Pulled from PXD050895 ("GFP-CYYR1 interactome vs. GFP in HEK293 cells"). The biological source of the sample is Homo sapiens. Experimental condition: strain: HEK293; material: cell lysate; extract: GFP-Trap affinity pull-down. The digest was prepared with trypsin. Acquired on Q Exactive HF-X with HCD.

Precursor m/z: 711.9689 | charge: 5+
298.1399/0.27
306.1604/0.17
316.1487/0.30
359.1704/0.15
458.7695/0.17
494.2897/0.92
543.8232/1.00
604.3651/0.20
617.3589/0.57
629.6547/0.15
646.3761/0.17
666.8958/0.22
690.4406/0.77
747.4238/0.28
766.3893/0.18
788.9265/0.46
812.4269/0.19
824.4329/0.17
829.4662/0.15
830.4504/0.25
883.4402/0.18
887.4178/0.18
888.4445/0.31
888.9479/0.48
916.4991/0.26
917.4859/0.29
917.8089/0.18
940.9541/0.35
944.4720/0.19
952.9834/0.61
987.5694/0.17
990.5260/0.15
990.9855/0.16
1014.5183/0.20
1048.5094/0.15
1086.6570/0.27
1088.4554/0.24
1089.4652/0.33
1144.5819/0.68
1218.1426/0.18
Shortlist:
  RLHLGIPEAVFVEDVDSFMKQPGNETADTVLK (prob. 90%)
Modifications: none; Chemical formula: C158H251N41O50S; Error: +0.1 ppm; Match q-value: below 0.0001; Source protein: Prefoldin subunit 3 (VBP1, P61758); Organism: Homo sapiens; Precursor neutral mass: 3554.808 Da; Residues the ladder does not order: R1-I6, P7-E8, E13-D14, S17-F18, M19-Q21, P22-E25, A27-K32
What each peak is:
- b10++, 543.8232
- b9++, 494.2897
- b6, 690.4406
- y11, 1144.5819
- b11++, 617.3589
- b14++, 788.9265
- y17++, 940.9541
- int. DTV, 316.1487
- y7, 747.4238
- int. PEA, 298.1399
- b12++, 666.8958
- y14++, 766.3893
- y16++, 883.4402
- y6, 646.3761
- b9, 987.5694
- b8++, 458.7695